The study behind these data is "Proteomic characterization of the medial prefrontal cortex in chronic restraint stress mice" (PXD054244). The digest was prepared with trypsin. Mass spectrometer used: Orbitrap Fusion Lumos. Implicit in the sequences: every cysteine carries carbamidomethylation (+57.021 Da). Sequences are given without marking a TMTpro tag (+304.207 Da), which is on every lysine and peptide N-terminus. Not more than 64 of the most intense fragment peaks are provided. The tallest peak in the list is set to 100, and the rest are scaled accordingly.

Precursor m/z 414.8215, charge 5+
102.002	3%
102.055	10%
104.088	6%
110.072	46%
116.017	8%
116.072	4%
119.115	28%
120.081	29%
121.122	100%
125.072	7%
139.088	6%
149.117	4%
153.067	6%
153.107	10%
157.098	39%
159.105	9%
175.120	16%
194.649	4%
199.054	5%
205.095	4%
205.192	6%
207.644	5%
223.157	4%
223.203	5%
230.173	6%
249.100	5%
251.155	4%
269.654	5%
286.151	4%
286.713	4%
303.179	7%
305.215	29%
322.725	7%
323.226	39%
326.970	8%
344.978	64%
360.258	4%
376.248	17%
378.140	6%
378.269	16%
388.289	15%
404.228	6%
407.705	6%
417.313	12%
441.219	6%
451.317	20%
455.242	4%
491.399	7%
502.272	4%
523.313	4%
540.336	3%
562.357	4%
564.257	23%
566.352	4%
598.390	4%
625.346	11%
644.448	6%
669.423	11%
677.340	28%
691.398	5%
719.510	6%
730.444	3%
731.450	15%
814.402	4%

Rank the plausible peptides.
CTKEEHLCTQR (0.99)

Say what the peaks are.
imm E	102.055
imm H	110.072
y1	175.120
y2-NH3	286.151
y2	303.179
cleaved tag	305.215
y3	404.228
y6++	407.705
y9+++	502.272
y4	564.257
y5	677.340
y6	814.402